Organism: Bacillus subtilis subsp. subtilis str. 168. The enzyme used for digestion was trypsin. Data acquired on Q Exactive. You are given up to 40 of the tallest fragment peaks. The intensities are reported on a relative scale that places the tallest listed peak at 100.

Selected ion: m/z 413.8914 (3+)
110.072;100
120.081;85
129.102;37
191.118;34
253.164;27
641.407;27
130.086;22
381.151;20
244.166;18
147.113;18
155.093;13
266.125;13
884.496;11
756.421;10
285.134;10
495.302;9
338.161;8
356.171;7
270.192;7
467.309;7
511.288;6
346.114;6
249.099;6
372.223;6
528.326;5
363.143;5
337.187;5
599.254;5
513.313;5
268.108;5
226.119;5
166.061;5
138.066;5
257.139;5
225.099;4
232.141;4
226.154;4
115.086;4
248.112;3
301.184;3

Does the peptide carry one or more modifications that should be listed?
No.

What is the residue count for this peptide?
It has 10 residues.

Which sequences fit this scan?
AFHQDIRPQK - very strong, 98%

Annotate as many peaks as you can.
- 147.113: y1
- 372.223: y3
- 528.326: y4
- 641.407: y5
- 884.496: y7
- 511.288: y8^2
- 356.171: b3
- 599.254: b5
- 129.102: y1-H2O
- 130.086: y1-NH3
- 338.161: b3-H2O
- 191.118: a2
- 226.119: internal PQ
- 257.139: internal FH-CO
- 266.125: internal HQ
- 270.192: internal IR
- 285.134: internal FH
- 381.151: internal HQD
- 495.302: internal IRPQ
- 110.072: Imm-H
- 120.081: Imm-F

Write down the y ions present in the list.
y1, y3, y4, y5, y7 and y8.

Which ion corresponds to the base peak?
m/z 110.072 represents Imm-H, namely the immonium ion of histidine.